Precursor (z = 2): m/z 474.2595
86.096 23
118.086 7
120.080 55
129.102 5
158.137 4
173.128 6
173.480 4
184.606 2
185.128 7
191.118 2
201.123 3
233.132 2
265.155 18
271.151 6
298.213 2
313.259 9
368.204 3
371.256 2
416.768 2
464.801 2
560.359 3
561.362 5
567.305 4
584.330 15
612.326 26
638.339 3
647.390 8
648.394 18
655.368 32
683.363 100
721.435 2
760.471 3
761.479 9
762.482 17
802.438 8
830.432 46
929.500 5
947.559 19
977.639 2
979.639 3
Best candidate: RGGPPFAFV (prob. 99%)
Formula: C46H66N12O10 | Protein match: Serine/arginine-rich splicing factor 1 (SRSF1, Q07955) | Location: 51-59 | Order not fixed by the main ion series: R1-G3
Fragment matches:
- b7, 683.363
- imm. F, 120.080
- b8, 830.432
- a7, 655.368
- b6, 612.326
- y2, 265.155
- a6, 584.330
- a8, 802.438
- y1, 118.086
- b3, 271.151
- b4, 368.204
- b5²⁺, 233.132
- b4²⁺, 184.606

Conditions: The sample is from Homo sapiens. Sample conditions: run type: fraction series; strain: SK-N-MC expressing HLA-A*02:01; material: cells; health: Ewing sarcoma; treatment: untreated; extract: HLA class I peptides (bb7.2 immunoprecipitation); fraction: 8. No enzymatic digestion preceded the measurement of these peptides. Recorded on Orbitrap Fusion.